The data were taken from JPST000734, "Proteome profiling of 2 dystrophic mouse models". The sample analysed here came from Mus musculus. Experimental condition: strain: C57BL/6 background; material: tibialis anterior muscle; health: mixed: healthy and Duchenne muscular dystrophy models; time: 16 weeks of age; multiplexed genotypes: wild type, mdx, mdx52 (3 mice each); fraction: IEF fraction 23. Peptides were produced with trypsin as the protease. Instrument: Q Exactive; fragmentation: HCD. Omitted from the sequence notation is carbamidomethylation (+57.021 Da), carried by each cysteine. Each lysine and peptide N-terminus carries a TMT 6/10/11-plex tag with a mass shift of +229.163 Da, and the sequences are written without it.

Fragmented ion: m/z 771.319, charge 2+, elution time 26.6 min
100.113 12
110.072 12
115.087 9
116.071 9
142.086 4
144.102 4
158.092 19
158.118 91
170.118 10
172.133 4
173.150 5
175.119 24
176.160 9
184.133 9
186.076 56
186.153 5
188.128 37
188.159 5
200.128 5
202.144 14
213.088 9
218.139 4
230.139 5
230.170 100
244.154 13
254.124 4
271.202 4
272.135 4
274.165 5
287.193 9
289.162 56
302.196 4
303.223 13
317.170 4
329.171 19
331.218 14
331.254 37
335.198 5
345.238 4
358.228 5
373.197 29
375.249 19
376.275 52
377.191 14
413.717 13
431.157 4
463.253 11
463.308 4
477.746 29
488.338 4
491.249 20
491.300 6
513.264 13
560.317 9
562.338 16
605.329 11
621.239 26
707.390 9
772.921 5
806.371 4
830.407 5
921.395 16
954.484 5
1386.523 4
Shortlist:
  TCPW[Dioxidation]DCGDGGR, probability 85%
Chemical formula: C58[13C]4H93N18[15N]O23S2
Calculated mass: 1540.6238 Da
Share of listed intensity explained: 31%
Backbone bonds with an ion: 6 of 10
Measured neutral mass: 1540.623 Da
Order not shown by the fragments: P3-W4, C6-D8
Marked peaks:
158.09	y1-NH3
175.12	y1
230.17	intact tag
272.14	y3-NH3
289.16	y3
303.22	a1
331.22	b1
431.16	int. PW[Dioxidation]D
463.25	a2
491.25	b2
621.24	y6
806.37	b4
921.40	b5